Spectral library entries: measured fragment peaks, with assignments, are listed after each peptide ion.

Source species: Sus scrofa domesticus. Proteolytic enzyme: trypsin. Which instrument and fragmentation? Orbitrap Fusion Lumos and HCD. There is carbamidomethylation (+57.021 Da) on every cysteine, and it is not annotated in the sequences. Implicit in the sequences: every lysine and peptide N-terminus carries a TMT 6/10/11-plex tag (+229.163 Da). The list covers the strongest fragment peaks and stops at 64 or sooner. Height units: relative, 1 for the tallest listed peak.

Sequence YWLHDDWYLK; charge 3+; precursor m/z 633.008
110.071 : 0.362 [immonium H]
120.081 : 0.186
136.076 : 0.166 [immonium Y]
156.113 : 0.053
158.092 : 0.196
159.092 : 0.178 [immonium W]
173.149 : 0.051
175.119 : 0.584
176.160 : 0.052
183.149 : 0.055
188.160 : 0.059
189.087 : 0.107
190.053 : 0.076
197.128 : 0.074
201.123 : 0.052
212.103 : 0.049
215.139 : 0.071
217.082 : 0.284
230.170 : 1.000 [cleaved tag]
243.134 : 0.062
248.181 : 0.060
253.093 : 0.087
271.176 : 0.227
288.203 : 0.617
315.259 : 0.065
328.114 : 0.046
343.254 : 0.108
346.124 : 0.359
350.110 : 0.049
365.239 : 0.062 [a1]
368.120 : 0.089 [int. HDD]
376.276 : 0.874 [y1]
377.239 : 0.105
382.209 : 0.093
386.260 : 0.071
393.234 : 0.293 [b1]
400.219 : 0.056
401.234 : 0.064
415.232 : 0.063 [b4 2+]
417.246 : 0.203
433.298 : 0.061
447.313 : 0.098
472.745 : 0.102 [b5 2+]
473.329 : 0.132
486.332 : 0.071
489.360 : 0.374 [y2]
490.322 : 0.135
530.258 : 0.217 [b6 2+]
551.318 : 0.090 [a2]
579.313 : 0.424 [b2]
603.407 : 0.119
615.309 : 0.049
615.366 : 0.076
616.293 : 0.090
623.350 : 0.081
652.423 : 0.185 [y3]
662.371 : 0.122
664.402 : 0.060 [a3]
680.335 : 0.077
692.396 : 0.404 [b3]
838.500 : 0.055 [y4]
890.471 : 0.070
947.493 : 0.052
1059.506 : 0.050 [b6]
Certainty: 99%

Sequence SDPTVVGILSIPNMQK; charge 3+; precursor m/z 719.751
110.071 : 0.056
120.081 : 0.045
136.075 : 0.032
143.118 : 0.063 [int. GI-CO]
167.081 : 0.045
171.113 : 0.025 [int. GI]
175.119 : 0.040
181.592 : 0.044
184.108 : 0.034 [int. PN-CO]
201.123 : 0.035 [int. TV]
212.103 : 0.216 [int. PN]
230.170 : 0.399 [cleaved tag]
248.180 : 0.029
296.196 : 0.034
306.663 : 0.050
315.259 : 0.048
317.202 : 0.027 [b1]
343.143 : 0.058 [int. PNM]
343.254 : 0.104
347.726 : 0.027
353.218 : 0.031
356.197 : 0.234
365.203 : 0.043
376.276 : 0.315 [y1]
414.737 : 0.067
423.738 : 0.041 [y5 2+]
432.229 : 0.448 [b2]
439.276 : 0.032
443.247 : 0.076
453.274 : 0.038
456.338 : 0.106
487.308 : 0.061 [y2-NH3]
504.334 : 0.214 [y2]
529.282 : 0.028 [b3]
539.376 : 0.049
557.386 : 0.121
586.303 : 0.038
602.334 : 0.039 [a4]
612.319 : 0.209 [b4-H2O]
630.329 : 0.306 [b4]
635.374 : 0.196 [y3]
666.450 : 0.053
684.423 : 0.034
685.372 : 0.049
685.426 : 0.039
686.916 : 0.028
687.919 : 0.035
694.444 : 0.068
701.403 : 0.176 [a5]
711.387 : 0.062 [b5-H2O]
729.397 : 0.651 [b5]
732.391 : 0.041 [y4-NH3]
749.417 : 0.134 [y4]
760.386 : 0.041
800.470 : 0.051 [a6]
828.465 : 0.298 [b6]
846.469 : 0.906 [y5]
885.487 : 1.000 [b7]
959.554 : 0.028 [y6]
970.576 : 0.046 [a8]
998.570 : 0.158 [b8]
1046.584 : 0.053 [y7]
1111.654 : 0.039 [b9]
1180.675 : 0.131 [b10-H2O]
Certainty: 99%

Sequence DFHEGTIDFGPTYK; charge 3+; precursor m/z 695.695
110.071 : 0.598 [immonium H]
120.081 : 0.108 [immonium F]
136.076 : 0.106 [immonium Y]
169.133 : 0.259
175.119 : 0.137
176.160 : 0.071
188.160 : 0.067
197.128 : 0.233
230.170 : 1.000 [cleaved tag]
248.181 : 0.062
267.109 : 0.082
272.172 : 0.083
275.171 : 0.092
284.177 : 0.107
301.169 : 0.208
301.244 : 0.137
310.212 : 0.071
315.166 : 0.206 [b3 2+]
315.259 : 0.062
329.239 : 0.244
343.254 : 0.124
345.198 : 0.211 [b1]
348.689 : 0.140
357.694 : 0.265
376.276 : 0.522 [y1]
379.688 : 0.182 [b4 2+]
400.239 : 0.115
400.276 : 0.375
408.198 : 0.248 [b5 2+]
414.236 : 0.107
446.741 : 0.090
447.242 : 0.253
447.743 : 0.262
449.717 : 0.215 [b6-H2O 2+]
464.271 : 0.099 [a2]
473.329 : 0.104
480.314 : 0.092
487.308 : 0.065
489.285 : 0.071
492.266 : 0.351 [b2]
495.768 : 0.079
496.270 : 0.082
504.335 : 0.163
521.284 : 0.095
531.806 : 0.091
539.340 : 0.203 [y2]
567.345 : 0.084
601.330 : 0.103 [a3]
603.403 : 0.173
626.372 : 0.178
627.374 : 0.188
629.325 : 0.219 [b3]
640.387 : 0.120 [y3]
650.377 : 0.088
727.419 : 0.094
728.422 : 0.162
737.439 : 0.105 [y4]
755.414 : 0.303
756.416 : 0.528
758.367 : 0.061 [b4]
794.461 : 0.117 [y5]
866.483 : 0.069
893.474 : 0.085
894.477 : 0.099
Certainty: 99%